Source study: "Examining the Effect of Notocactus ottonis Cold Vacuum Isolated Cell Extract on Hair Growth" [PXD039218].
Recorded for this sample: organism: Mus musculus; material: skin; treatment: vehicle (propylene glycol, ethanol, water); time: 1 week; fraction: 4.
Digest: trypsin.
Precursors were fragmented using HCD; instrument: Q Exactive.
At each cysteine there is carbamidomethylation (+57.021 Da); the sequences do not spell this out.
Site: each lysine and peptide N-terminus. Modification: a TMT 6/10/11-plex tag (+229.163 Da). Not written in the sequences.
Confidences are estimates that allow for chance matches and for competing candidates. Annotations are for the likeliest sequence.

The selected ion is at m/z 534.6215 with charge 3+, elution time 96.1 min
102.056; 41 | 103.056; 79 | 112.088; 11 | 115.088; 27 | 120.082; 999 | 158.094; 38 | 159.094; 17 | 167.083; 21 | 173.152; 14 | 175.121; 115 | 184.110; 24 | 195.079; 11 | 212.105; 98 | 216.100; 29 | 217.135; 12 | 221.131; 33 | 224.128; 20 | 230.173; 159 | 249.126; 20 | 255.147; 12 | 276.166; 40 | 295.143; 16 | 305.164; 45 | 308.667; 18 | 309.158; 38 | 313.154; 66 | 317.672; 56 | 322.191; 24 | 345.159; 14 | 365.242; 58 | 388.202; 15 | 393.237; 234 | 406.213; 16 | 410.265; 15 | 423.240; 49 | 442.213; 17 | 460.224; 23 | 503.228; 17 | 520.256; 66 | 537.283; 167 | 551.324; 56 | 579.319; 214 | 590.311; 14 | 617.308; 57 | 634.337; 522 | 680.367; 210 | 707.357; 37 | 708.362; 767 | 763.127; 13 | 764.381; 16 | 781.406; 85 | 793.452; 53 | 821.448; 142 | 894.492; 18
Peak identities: 102.056 = imm(E) | 112.088 = imm(R-NH3) | 120.082 = imm(F) | 158.094 = y1-NH3+ | 159.094 = imm(W) | 175.121 = y1+ | 184.110 = int PN-CO | 212.105 = int PN | 216.100 = int NT | 221.131 = int TF-CO | 230.173 = cleaved tag | 249.126 = int TF | 295.143 = int PNT-H2O | 305.164 = y2-NH3+ | 308.667 = y5-H2O++ | 309.158 = y5-NH3++ | 313.154 = int PNT | 317.672 = y5++ | 322.191 = y2+ | 365.242 = a1+ | 393.237 = b1+ | 406.213 = y3-NH3+ | 423.240 = y3+ | 460.224 = int FPNT | 520.256 = y4-NH3+ | 537.283 = y4+ | 551.324 = a2+ | 579.319 = b2+ | 617.308 = y5-NH3+ | 634.337 = y5+ | 680.367 = a3+ | 708.362 = b3+ | 764.381 = y6-NH3+ | 781.406 = y6+ | 793.452 = a4+ | 821.448 = b4+ | 894.492 = y7+
Proposed sequence: YWEIFPNTFR
How sure: high
Formula: C76[13C]4H109N16[15N]O18 | Theoretical neutral mass: 1600.8241 Da | Bond coverage: 9 of 9 | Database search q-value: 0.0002 | Source protein: Decorin (Dcn, P28654) | Position in protein: 331-340